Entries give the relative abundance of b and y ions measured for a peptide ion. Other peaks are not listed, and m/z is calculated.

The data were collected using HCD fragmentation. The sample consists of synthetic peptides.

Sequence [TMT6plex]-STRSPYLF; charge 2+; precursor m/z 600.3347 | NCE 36
BEGIN PEAKS
mz 166.09 | int 40 | assignment y1
mz 279.17 | int 33 | assignment y2
mz 317.20 | int 47 | assignment b1
mz 331.20 | int 29 | assignment b4++
mz 379.72 | int 4 | assignment b5++
mz 418.25 | int 13 | assignment b2
mz 461.25 | int 100 | assignment b6++
mz 517.80 | int 91 | assignment b7++
mz 539.29 | int 20 | assignment y4
mz 574.35 | int 20 | assignment b3
mz 661.38 | int 9 | assignment b4
mz 758.44 | int 4 | assignment b5
mz 782.42 | int 11 | assignment y6
mz 883.47 | int 16 | assignment y7
mz 921.50 | int 47 | assignment b6
mz 1034.58 | int 11 | assignment b7
END PEAKS

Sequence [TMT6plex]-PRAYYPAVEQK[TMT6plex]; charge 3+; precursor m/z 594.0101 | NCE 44
BEGIN PEAKS
mz 242.17 | int 25 | assignment b2++
mz 277.68 | int 12 | assignment b3++
mz 359.22 | int 49 | assignment b4++
mz 376.28 | int 100 | assignment y1
mz 440.75 | int 32 | assignment b5++
mz 483.32 | int 6 | assignment b2
mz 489.27 | int 51 | assignment b6++
mz 504.33 | int 39 | assignment y2
mz 524.79 | int 28 | assignment b7++
mz 554.36 | int 6 | assignment b3
mz 574.33 | int 6 | assignment b8++
mz 633.38 | int 34 | assignment y3
mz 638.85 | int 1 | assignment b9++
mz 717.42 | int 13 | assignment b4
mz 732.45 | int 12 | assignment y4
mz 803.48 | int 8 | assignment y5
mz 880.49 | int 18 | assignment b5
mz 900.54 | int 8 | assignment y6
mz 977.54 | int 2 | assignment b6
mz 1048.58 | int 8 | assignment b7
mz 1147.65 | int 1 | assignment b8
mz 1276.69 | int 1 | assignment b9
END PEAKS

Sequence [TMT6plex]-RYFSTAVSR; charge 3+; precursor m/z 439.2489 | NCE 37
BEGIN PEAKS
mz 175.12 | int 81 | assignment y1
mz 193.64 | int 32 | assignment b1++
mz 262.15 | int 36 | assignment y2
mz 275.17 | int 7 | assignment b2++
mz 348.71 | int 5 | assignment b3++
mz 361.22 | int 54 | assignment y3
mz 386.27 | int 9 | assignment b1
mz 392.22 | int 15 | assignment b4++
mz 432.26 | int 100 | assignment y4
mz 442.75 | int 55 | assignment b5++
mz 478.26 | int 80 | assignment b6++
mz 527.80 | int 19 | assignment b7++
mz 533.30 | int 97 | assignment y5
mz 571.31 | int 16 | assignment b8++
mz 620.34 | int 77 | assignment y6
mz 767.40 | int 42 | assignment y7
mz 783.44 | int 7 | assignment b4
mz 884.48 | int 20 | assignment b5
mz 930.47 | int 35 | assignment y8
mz 955.52 | int 34 | assignment b6
END PEAKS

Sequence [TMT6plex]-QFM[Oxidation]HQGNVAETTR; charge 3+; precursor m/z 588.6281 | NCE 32
BEGIN PEAKS
mz 120.08 | int 2 | assignment imm(F)
mz 175.12 | int 9 | assignment y1
mz 276.17 | int 2 | assignment y2
mz 358.23 | int 9 | assignment b1
mz 377.21 | int 13 | assignment y3
mz 395.20 | int 24 | assignment b4++
mz 395.71 | int 9 | assignment y7++
mz 459.23 | int 42 | assignment b5++
mz 487.74 | int 14 | assignment b6++
mz 488.25 | int 10 | assignment y9++
mz 505.30 | int 20 | assignment b2
mz 506.26 | int 12 | assignment y4
mz 544.76 | int 24 | assignment b7++
mz 556.78 | int 13 | assignment y10++
mz 577.29 | int 56 | assignment y5
mz 594.30 | int 14 | assignment b8++
mz 629.81 | int 6 | assignment b9++
mz 652.33 | int 33 | assignment b3
mz 676.36 | int 19 | assignment y6
mz 694.33 | int 5 | assignment b10++
mz 789.39 | int 24 | assignment b4
mz 790.41 | int 28 | assignment y7
mz 795.38 | int 1 | assignment b12++
mz 847.43 | int 100 | assignment y8
mz 975.49 | int 29 | assignment y9
mz 1112.54 | int 3 | assignment y10
END PEAKS

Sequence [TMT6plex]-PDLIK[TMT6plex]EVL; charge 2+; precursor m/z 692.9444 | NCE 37
BEGIN PEAKS
mz 132.10 | int 2 | assignment y1
mz 231.17 | int 9 | assignment y2
mz 442.25 | int 100 | assignment b2
mz 513.34 | int 24 | assignment b5++
mz 555.33 | int 31 | assignment b3
mz 577.86 | int 92 | assignment b6++
mz 627.40 | int 49 | assignment b7++
mz 668.42 | int 35 | assignment b4
mz 717.47 | int 36 | assignment y4
mz 830.55 | int 16 | assignment y5
mz 943.64 | int 35 | assignment y6
mz 1058.67 | int 4 | assignment y7
END PEAKS

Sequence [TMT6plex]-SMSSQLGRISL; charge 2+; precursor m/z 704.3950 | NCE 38
BEGIN PEAKS
mz 132.10 | int 6 | assignment y1
mz 219.13 | int 29 | assignment y2
mz 317.20 | int 47 | assignment b1
mz 332.22 | int 7 | assignment y3
mz 448.24 | int 27 | assignment b2
mz 488.32 | int 4 | assignment y4
mz 535.27 | int 23 | assignment b3
mz 538.79 | int 100 | assignment b8++
mz 545.34 | int 18 | assignment y5
mz 595.33 | int 15 | assignment b9++
mz 622.31 | int 25 | assignment b4
mz 638.85 | int 41 | assignment b10++
mz 658.42 | int 15 | assignment y6
mz 750.37 | int 90 | assignment b5
mz 786.48 | int 7 | assignment y7
mz 863.45 | int 25 | assignment b6
mz 873.52 | int 14 | assignment y8
mz 920.47 | int 16 | assignment b7
mz 960.55 | int 22 | assignment y9
mz 1091.59 | int 22 | assignment y10
END PEAKS

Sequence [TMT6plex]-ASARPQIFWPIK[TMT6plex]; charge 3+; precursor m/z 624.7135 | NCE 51
BEGIN PEAKS
mz 301.21 | int 41 | assignment b1
mz 308.19 | int 7 | assignment b4++
mz 356.72 | int 3 | assignment b5++
mz 376.28 | int 100 | assignment y1
mz 388.24 | int 52 | assignment b2
mz 420.75 | int 22 | assignment b6++
mz 459.28 | int 45 | assignment b3
mz 477.29 | int 12 | assignment b7++
mz 489.36 | int 33 | assignment y2
mz 550.82 | int 10 | assignment b8++
mz 586.41 | int 69 | assignment y3
mz 615.38 | int 10 | assignment b4
mz 643.86 | int 2 | assignment b9++
mz 712.43 | int 16 | assignment b5
mz 772.49 | int 10 | assignment y4
mz 840.49 | int 7 | assignment b6
mz 953.57 | int 5 | assignment b7
mz 1100.64 | int 12 | assignment b8
END PEAKS

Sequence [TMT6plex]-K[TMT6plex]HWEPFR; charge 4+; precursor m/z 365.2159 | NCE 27
BEGIN PEAKS
mz 175.12 | int 9 | assignment y1
mz 210.12 | int 8 | assignment y3++
mz 242.17 | int 3 | assignment b2+++
mz 294.22 | int 8 | assignment b1++
mz 304.19 | int 11 | assignment b3+++
mz 322.19 | int 6 | assignment y2
mz 347.21 | int 15 | assignment b4+++
mz 362.75 | int 100 | assignment b2++
mz 379.56 | int 1 | assignment b5+++
mz 419.24 | int 59 | assignment y3
mz 455.79 | int 23 | assignment b3++
mz 520.31 | int 6 | assignment b4++
mz 548.28 | int 5 | assignment y4
mz 587.43 | int 2 | assignment b1
mz 734.36 | int 1 | assignment y5
END PEAKS

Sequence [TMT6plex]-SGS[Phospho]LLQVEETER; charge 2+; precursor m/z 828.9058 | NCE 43
BEGIN PEAKS
mz 175.12 | int 100 | assignment y1
mz 304.16 | int 14 | assignment y2
mz 317.20 | int 31 | assignment b1
mz 374.22 | int 28 | assignment b2
mz 405.21 | int 35 | assignment y3
mz 534.25 | int 23 | assignment y4
mz 663.29 | int 10 | assignment y5
mz 762.36 | int 8 | assignment y6
mz 767.39 | int 3 | assignment b5
mz 890.42 | int 4 | assignment y7
mz 895.45 | int 4 | assignment b6
mz 1003.51 | int 5 | assignment y8
END PEAKS

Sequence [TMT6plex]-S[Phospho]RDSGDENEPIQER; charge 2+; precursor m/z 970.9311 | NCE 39
BEGIN PEAKS
mz 175.12 | int 76 | assignment y1
mz 304.16 | int 11 | assignment y2
mz 432.22 | int 11 | assignment y3
mz 545.30 | int 2 | assignment y4
mz 642.36 | int 100 | assignment y5
mz 771.40 | int 9 | assignment y6
mz 772.85 | int 7 | assignment y13++
mz 885.44 | int 21 | assignment y7
mz 1014.49 | int 55 | assignment y8
mz 1129.51 | int 3 | assignment y9
mz 1186.53 | int 5 | assignment y10
mz 1273.57 | int 16 | assignment y11
mz 1388.59 | int 6 | assignment y12
END PEAKS

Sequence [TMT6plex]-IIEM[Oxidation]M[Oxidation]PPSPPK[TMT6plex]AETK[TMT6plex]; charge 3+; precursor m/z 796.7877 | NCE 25
BEGIN PEAKS
mz 343.25 | int 25 | assignment b1
mz 614.89 | int 100 | assignment y7++
mz 755.46 | int 100 | assignment y10++
mz 879.45 | int 25 | assignment b5
END PEAKS

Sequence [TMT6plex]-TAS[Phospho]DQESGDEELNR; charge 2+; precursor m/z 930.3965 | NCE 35
BEGIN PEAKS
mz 175.12 | int 47 | assignment y1
mz 289.16 | int 10 | assignment y2
mz 331.22 | int 47 | assignment b1
mz 402.26 | int 57 | assignment b2
mz 531.29 | int 31 | assignment y4
mz 660.33 | int 100 | assignment y5
mz 684.28 | int 12 | assignment b4
mz 775.36 | int 4 | assignment y6
mz 812.34 | int 3 | assignment b5
mz 832.38 | int 14 | assignment y7
mz 919.41 | int 37 | assignment y8
mz 941.38 | int 6 | assignment b6
mz 1048.45 | int 12 | assignment y9
mz 1176.51 | int 49 | assignment y10
mz 1200.46 | int 4 | assignment b9
mz 1291.54 | int 14 | assignment y11
END PEAKS

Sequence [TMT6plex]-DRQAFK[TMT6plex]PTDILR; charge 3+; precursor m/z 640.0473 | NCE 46
BEGIN PEAKS
mz 175.12 | int 100 | assignment y1
mz 251.15 | int 4 | assignment b2++
mz 288.20 | int 9 | assignment y2
mz 315.18 | int 2 | assignment b3++
mz 345.20 | int 19 | assignment b1
mz 350.70 | int 1 | assignment b4++
mz 401.29 | int 62 | assignment y3
mz 424.23 | int 2 | assignment b5++
mz 501.30 | int 13 | assignment b2
mz 516.31 | int 4 | assignment y4
mz 536.34 | int 2 | assignment y7++
mz 602.86 | int 5 | assignment b6++
mz 609.87 | int 1 | assignment y8++
mz 617.36 | int 4 | assignment y5
mz 629.36 | int 3 | assignment b3
mz 700.39 | int 4 | assignment b4
mz 701.91 | int 2 | assignment b8++
mz 709.42 | int 4 | assignment y10++
mz 714.41 | int 21 | assignment y6
mz 759.43 | int 23 | assignment b9++
mz 847.46 | int 20 | assignment b5
mz 872.51 | int 9 | assignment b11++
mz 1218.74 | int 2 | assignment y8
END PEAKS